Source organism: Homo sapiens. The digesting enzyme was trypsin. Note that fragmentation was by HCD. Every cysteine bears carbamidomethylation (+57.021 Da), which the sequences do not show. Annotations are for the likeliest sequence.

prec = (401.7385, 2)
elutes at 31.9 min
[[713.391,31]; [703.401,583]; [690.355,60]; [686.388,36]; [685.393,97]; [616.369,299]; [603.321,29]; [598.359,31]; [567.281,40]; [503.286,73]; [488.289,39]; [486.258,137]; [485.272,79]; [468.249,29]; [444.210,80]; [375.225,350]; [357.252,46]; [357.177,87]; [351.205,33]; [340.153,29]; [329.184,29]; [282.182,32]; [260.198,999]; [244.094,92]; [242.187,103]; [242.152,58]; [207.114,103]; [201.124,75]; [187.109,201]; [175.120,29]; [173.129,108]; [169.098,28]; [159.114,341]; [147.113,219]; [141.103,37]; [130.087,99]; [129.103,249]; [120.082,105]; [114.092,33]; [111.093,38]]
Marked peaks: 129.10 y1-H2O, 130.09 y1-NH3, 147.11 y1, 159.11 a2, 169.10 b2-H2O, 173.13 internal-SL-CO, 187.11 b2, 201.12 internal-SL, 242.15 internal-LQ, 242.19 y2-H2O, 244.09 internal-QN[Deamidated], 260.20 y2, 282.18 b3-H2O, 329.18 internal-SLQ, 357.18 internal-LQN[Deamidated], 375.23 y3, 444.21 internal-SLQN[Deamidated], 485.27 y4-H2O, 486.26 y4-NH3, 503.29 y4, 616.37 y5, 685.39 y6-H2O, 703.40 y6
Proposed sequence: VSLQN[Deamidated]LK, high
Chemical formula: C35H63N9O12
Theoretical neutral mass: 801.4596 Da
Mass error: +3.5 ppm
Backbone bonds with an ion: 6 of 6
Species: Homo sapiens
Observed mass: 801.462 Da
Order not shown by the fragments: none